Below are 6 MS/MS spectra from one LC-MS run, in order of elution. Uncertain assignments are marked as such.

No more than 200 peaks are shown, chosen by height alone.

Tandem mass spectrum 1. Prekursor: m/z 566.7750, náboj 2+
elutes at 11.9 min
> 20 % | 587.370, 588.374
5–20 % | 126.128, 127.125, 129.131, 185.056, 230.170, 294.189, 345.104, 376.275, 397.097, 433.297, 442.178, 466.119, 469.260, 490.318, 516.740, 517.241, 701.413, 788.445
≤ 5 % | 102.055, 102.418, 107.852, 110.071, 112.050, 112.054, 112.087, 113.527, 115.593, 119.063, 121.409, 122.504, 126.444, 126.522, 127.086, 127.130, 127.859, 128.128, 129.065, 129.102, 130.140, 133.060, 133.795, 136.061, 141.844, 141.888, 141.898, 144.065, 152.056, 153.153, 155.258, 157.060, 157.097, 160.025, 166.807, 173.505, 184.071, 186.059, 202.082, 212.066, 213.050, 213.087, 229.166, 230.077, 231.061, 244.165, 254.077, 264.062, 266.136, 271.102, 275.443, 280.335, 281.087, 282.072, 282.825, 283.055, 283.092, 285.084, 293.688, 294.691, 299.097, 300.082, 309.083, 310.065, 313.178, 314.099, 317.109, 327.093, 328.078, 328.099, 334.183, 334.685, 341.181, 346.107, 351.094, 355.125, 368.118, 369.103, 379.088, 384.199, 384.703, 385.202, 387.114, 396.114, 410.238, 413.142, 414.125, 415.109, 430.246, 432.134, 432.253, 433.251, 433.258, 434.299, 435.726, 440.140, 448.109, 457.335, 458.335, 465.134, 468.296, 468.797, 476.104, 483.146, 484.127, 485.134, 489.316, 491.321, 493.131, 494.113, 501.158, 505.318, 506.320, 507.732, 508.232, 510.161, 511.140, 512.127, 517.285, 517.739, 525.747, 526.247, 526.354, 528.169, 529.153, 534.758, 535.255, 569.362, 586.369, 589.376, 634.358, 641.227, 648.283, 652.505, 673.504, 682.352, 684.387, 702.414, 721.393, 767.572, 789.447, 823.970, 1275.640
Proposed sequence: DDNSNPGGK[+229.1629]
Chance of being right: 0.99
PTMs: a TMT 6/10/11-plex tag on K9 | Residues whose order the peaks leave open: none
Peak labels:
126.128  reporter
127.125  reporter
127.130  reporter
128.128  reporter
129.131  reporter
130.140  reporter
184.071  int NS-H2O
202.082  int NS
213.050  b2-H2O
230.077  int DN
230.170  intact tag
231.061  b2
294.189  y4++
294.691  y4++ 13C
317.109  a3
327.093  b3-H2O
328.078  b3-NH3
328.099  b3-H2O 13C
345.104  b3
346.107  b3 13C
376.275  y1
414.125  b4-H2O
415.109  b4-NH3
432.134  b4
433.297  y2
434.299  y2 13C
490.318  y3
491.321  y3 13C
528.169  b5-H2O
529.153  b5-NH3
569.362  y4-H2O
587.370  y4
588.374  y4 13C
589.376  y4 13C2
684.387  y5-NH3
701.413  y5
702.414  y5 13C
788.445  y6
789.447  y6 13C

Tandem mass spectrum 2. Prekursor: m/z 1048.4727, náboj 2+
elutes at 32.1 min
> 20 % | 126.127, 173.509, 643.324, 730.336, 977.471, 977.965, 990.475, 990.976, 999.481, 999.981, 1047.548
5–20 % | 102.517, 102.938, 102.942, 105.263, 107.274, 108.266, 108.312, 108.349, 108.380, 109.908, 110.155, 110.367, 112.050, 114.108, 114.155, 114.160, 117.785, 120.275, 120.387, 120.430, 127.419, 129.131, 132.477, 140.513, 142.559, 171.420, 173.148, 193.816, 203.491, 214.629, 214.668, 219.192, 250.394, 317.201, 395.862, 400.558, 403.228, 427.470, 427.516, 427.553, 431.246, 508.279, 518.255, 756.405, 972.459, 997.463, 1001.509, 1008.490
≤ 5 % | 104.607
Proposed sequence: [+229.1629]-SNPDISGTPTS[+79.9663]PDDEVR
Chance of being right: 0.90
Close rivals: [+229.1629]-SNPDISGTPT[+79.9663]SPDDEVR (prob. 0.05)
Too few site-determining ions to place the modification firmly.
PTMs: a TMT 6/10/11-plex tag on the N-terminus and phosphorylation on S11 | Residues whose order the peaks leave open: P3-D4, S6-T8, P9-S11, P12-D13, E15-R17
Peak labels (best match):
126.127  reporter
129.131  reporter
317.201  b1
403.228  y3
431.246  b2
518.255  y4
643.324  b4
730.336  y6
756.405  b5
997.463  y9-H3PO4
999.481  p-H3PO4++
999.981  p-H3PO4++ 13C
1001.509  b8

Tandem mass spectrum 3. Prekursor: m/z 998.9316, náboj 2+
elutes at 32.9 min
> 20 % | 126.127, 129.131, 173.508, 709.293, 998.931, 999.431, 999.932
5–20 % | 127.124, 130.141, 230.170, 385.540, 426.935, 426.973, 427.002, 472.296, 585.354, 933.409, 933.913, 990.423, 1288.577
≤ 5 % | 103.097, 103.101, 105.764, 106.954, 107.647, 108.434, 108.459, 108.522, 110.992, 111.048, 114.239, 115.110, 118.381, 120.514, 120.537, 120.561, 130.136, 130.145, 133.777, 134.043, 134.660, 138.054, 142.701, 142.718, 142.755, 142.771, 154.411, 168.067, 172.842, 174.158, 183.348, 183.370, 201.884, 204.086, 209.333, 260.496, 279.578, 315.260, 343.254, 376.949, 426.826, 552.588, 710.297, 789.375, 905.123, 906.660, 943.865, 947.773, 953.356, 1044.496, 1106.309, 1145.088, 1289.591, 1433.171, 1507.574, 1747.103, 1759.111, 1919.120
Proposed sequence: [+229.1629]-LEGQEEEEDNRDSSM
Chance of being right: 0.45
Peak labels:
126.127  reporter
127.124  reporter
129.131  reporter
130.136  reporter
130.141  reporter
130.145  reporter
230.170  intact tag
315.260  a1
343.254  b1
472.296  b2
709.293  y6
710.297  y6 13C
953.356  y8
990.423  p-NH3++
998.931  p++
999.431  p++ 13C
999.932  p++ 13C2
1044.496  b7
1288.577  b9
1289.591  b9 13C
1507.574  y13-H2O

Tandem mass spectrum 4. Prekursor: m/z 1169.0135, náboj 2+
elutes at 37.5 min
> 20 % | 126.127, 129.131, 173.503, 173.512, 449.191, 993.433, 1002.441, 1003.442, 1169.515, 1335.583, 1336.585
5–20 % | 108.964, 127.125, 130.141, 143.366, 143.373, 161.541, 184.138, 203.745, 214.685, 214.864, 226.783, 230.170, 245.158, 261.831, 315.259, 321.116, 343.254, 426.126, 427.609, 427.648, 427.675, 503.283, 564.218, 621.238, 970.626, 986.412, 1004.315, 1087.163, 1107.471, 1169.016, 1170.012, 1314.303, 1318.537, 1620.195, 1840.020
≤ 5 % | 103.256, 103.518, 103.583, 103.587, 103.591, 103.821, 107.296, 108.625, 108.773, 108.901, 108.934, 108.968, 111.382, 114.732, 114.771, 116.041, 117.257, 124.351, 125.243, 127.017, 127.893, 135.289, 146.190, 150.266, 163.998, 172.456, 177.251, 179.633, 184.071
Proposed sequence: [+229.1629]-LC[+57.0215]QC[+57.0215]SDNIDPNAVGN[+0.9840]C[+57.0215]NR
Chance of being right: 0.90
PTMs: a TMT 6/10/11-plex tag on the N-terminus, carbamidomethylation on C2, carbamidomethylation on C4, deamidation on N15 and carbamidomethylation on C16 | Residues whose order the peaks leave open: Q3-D6, I8-D9, P10-V13, C16-R18
Peak labels:
126.127  reporter
127.125  reporter
129.131  reporter
130.141  reporter
230.170  intact tag
315.259  a1
343.254  b1
449.191  y3
503.283  b2
564.218  y4
621.238  y5
993.433  b6
1002.441  y9
1003.442  y9 13C
1107.471  b7
1169.016  p++
1169.515  p++ 13C
1170.012  p++ 13C2
1335.583  b9
1336.585  b9 13C

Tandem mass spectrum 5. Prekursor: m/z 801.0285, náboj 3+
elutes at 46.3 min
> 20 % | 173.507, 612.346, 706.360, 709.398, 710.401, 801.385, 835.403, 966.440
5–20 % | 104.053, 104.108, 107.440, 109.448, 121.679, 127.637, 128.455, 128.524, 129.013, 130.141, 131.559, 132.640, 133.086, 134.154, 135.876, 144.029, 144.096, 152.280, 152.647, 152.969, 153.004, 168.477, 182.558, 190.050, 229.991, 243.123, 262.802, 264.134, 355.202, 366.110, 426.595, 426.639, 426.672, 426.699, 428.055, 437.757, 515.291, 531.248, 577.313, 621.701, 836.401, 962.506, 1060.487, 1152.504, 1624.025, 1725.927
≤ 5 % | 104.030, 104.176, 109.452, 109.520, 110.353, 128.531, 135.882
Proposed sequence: [+229.1629]-EAFEEMEGTSPSS[+79.9663]PPPSGVR at M+1
Chance of being right: 0.75
Close rivals: [+229.1629]-EAFEEMEGTSPS[+79.9663]SPPPSGVR at M+1 (prob. 0.10)
Too few site-determining ions to place the modification firmly.
Peak labels (best match):
104.053  imm M
130.141  reporter
355.202  y7++
515.291  y5
577.313  b3
612.346  y6
706.360  b4
709.398  y7
710.401  y7 13C
835.403  b5
836.401  b5 13C
962.506  y10-H3PO4
966.440  b6
1060.487  y10
1152.504  b8

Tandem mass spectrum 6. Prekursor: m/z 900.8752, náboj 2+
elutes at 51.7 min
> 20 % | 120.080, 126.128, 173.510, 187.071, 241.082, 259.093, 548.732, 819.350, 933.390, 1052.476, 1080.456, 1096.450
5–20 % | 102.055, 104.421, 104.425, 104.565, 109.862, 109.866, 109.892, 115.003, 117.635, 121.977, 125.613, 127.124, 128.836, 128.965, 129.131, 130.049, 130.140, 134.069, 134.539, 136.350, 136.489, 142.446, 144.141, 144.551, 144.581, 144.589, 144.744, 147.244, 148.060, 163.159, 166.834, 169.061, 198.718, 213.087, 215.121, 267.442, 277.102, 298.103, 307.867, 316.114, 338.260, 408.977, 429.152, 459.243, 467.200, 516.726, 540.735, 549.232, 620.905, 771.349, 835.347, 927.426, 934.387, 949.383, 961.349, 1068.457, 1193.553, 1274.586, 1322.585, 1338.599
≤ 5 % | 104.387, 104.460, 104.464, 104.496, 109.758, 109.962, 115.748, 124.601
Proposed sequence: [+229.1629]-DNM[+15.9949]NDNFLEGEEE
Chance of being right: 0.99
PTMs: a TMT 6/10/11-plex tag on the N-terminus and oxidation on M3 | Residues whose order the peaks leave open: D1-N2, M3-D5, L8-E9, G10-E11
Peak labels:
102.055  imm E
120.080  imm F
126.128  reporter
127.124  reporter
129.131  reporter
130.049  y1-H2O
130.140  reporter
148.060  y1
259.093  y2-H2O
277.102  y2
298.103  int EGE-H2O
316.114  int EGE
459.243  b2
771.349  b5-CH4SO
835.347  b5
949.383  b6
1068.457  a7
1096.450  b7
1274.586  b9-CH4SO
1338.599  b9

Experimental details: The biological material was derived from Homo sapiens. Conditions of this sample: material: pituitary tumour tissue; clinical group: non-functioning pituitary tumour; extract: TiO2 phosphopeptide enrichment; tmt channels: non-invasive/non-recurrent (126), invasive (127, 129), recurrent (130); fraction: bRPLC fraction 1. Proteolytic enzyme: trypsin. Spectra were acquired by HCD fragmentation; the instrument was LTQ Orbitrap.